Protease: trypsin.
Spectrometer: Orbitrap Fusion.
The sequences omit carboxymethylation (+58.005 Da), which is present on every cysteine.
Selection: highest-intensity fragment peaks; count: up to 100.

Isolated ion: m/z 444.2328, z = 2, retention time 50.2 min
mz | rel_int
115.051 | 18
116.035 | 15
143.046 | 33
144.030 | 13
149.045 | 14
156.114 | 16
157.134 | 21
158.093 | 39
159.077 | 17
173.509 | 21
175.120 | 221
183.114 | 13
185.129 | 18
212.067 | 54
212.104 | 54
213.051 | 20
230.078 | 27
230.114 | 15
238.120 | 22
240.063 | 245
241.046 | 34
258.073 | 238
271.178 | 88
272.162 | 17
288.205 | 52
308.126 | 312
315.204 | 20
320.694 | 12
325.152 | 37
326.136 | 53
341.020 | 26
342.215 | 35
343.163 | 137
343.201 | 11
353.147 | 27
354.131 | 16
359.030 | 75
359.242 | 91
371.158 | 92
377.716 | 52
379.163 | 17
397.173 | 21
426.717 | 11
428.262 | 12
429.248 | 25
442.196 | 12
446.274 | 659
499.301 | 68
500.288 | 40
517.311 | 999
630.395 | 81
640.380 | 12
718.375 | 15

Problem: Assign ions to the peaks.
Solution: a1 = 116.035, b1 = 144.030, internal LA-CO = 157.134, y1-NH3 = 158.093, internal AS = 159.077, y1 = 175.120, internal LA = 185.129, internal ASA-H2O = 212.104, a2 = 230.078, internal ASA = 230.114, b2-H2O = 240.063, b2-NH3 = 241.046, b2 = 258.073, y2-NH3 = 271.178, internal LAS = 272.162, y2 = 288.205, y3-NH3 = 342.215, a3 = 343.163, internal LASA = 343.201, b3-H2O = 353.147, b3-NH3 = 354.131, y3 = 359.242, b3 = 371.158, y4-H2O = 428.262, y4-NH3 = 429.248, b4 = 442.196, y4 = 446.274, y5-H2O = 499.301, y5-NH3 = 500.288, y5 = 517.311, y6 = 630.395

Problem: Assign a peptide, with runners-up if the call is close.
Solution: {"[+27.9949]-DNLASALR": "probable"}

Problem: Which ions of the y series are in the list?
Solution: y1, y2, y3, y4, y5 and y6.